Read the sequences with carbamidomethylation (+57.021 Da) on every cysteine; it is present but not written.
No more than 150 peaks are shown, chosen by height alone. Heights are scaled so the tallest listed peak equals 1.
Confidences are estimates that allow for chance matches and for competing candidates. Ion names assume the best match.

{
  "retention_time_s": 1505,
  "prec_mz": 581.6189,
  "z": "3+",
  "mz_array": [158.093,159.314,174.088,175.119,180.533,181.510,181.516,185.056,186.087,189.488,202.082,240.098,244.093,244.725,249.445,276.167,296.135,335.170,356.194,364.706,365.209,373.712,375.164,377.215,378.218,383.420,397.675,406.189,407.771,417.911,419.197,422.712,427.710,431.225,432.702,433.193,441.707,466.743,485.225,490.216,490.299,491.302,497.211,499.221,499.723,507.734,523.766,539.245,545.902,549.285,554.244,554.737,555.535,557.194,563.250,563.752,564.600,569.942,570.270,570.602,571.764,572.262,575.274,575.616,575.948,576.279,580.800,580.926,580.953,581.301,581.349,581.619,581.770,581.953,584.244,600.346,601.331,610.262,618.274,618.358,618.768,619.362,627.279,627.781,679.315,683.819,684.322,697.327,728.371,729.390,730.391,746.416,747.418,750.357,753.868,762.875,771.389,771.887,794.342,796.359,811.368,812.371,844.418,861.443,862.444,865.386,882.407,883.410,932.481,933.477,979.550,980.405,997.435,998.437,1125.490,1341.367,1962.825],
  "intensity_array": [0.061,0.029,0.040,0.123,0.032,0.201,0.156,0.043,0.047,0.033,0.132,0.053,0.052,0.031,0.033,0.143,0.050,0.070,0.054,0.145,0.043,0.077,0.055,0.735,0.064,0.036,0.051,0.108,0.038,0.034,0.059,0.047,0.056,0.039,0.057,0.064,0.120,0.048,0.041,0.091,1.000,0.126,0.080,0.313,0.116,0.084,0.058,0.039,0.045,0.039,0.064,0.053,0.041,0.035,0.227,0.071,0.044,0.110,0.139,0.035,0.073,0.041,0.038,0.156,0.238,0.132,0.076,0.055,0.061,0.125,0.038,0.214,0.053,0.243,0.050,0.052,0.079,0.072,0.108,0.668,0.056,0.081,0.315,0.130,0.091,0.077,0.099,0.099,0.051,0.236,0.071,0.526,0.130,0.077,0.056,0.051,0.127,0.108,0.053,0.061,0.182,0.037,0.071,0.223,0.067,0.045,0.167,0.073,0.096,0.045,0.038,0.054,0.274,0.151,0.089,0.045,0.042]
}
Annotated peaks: y4 at 490.299 | y3 at 377.215 | y5 at 618.358 | y6 at 746.416 | b12 2+ at 627.279 | b10 2+ at 499.221 | b10 at 997.435 | prec 3+ M+1 at 581.953 | prec-NH3 3+ at 575.948 | y6-NH3 at 729.390 | b11 2+ at 563.250 | y7 at 861.443 | prec 3+ at 581.619 | b8 at 811.368 | b9 at 882.407 | prec-H2O 3+ at 575.616 | b10 M+1 at 998.437 | y6-H2O 2+ at 364.706 | y2 at 276.167 | prec-NH3 3+ M+1 at 576.279 | b2 at 202.082 | b12 2+ M+1 at 627.781 | y6 M+1 at 747.418 | y14 2+ at 771.389 | y4 M+1 at 491.302 | y1 at 175.119 | b9 2+ at 441.707 | b10 2+ M+1 at 499.723 | y14 2+ M+1 at 771.887 | b8 2+ at 406.189 | b12-H2O 2+ at 618.274 | b13 2+ M+1 at 684.322 | b7 at 697.327 | y8 at 932.481 | b7-H2O at 679.315 | b10-H2O 2+ at 490.216 | b11 at 1125.490 | y5 M+1 at 619.362 | b5 at 497.211 | y5-NH3 at 601.331 | y6 2+ at 373.712 | b13 2+ at 683.819 | b9 M+1 at 883.410 | y6-NH3 M+1 at 730.391 | b11 2+ M+1 at 563.752 | y7-NH3 at 844.418 | y7 M+1 at 862.444 | b9-NH3 2+ at 433.193 | y3 M+1 at 378.218 | b11-H2O 2+ at 554.244 | y1-NH3 at 158.093 | y9 2+ at 523.766 | b9-H2O 2+ at 432.702 | b12-NH3 2+ at 618.768 | b10-NH3 at 980.405 | b8-NH3 at 794.342 | b11-NH3 2+ at 554.737 | internal DQ at 244.093 | y5-H2O at 600.346 | y14-NH3 2+ at 762.875 | b8-NH3 2+ at 397.675 | b6 at 584.244 | internal SAH at 296.135 | y8 2+ at 466.743 | y7-NH3 2+ at 422.712 | internal NA at 186.087 | b9-NH3 at 865.386 | y8 M+1 at 933.477 | b2-NH3 at 185.056 | y6-H2O 2+ M+1 at 365.209 | a2 at 174.088 | y7 2+ at 431.225 | b8 M+1 at 812.371
Suggested sequence: SNSAHSLNADQQLTTR - confident
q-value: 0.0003
Protein: CBS domain-containing protein (CHLRE_03g208049v5, A0A2K3DZT3)
Residues: 73-88
Taxon: Chlamydomonas reinhardtii
Stretches of unproven order: S1-N2, S3-H5

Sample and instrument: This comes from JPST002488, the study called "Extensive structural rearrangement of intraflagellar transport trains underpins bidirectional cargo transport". The sample comes from Chlamydomonas reinhardtii. Sample details: strain: CC-4422 (dhc1b-3, mt+); genotype: dhc1b-3 temperature-sensitive dynein-2 heavy chain mutant; material: cilia; treatment: 34 °C for 10 hours, in situ DSSO cross-linking; medium: Tris-acetate-phosphate (TAP); extract: DSSO cross-linked peptides, size exclusion chromatography fraction; fraction: SEC B12. Digest: trypsin. Acquisition instrument: Orbitrap Eclipse.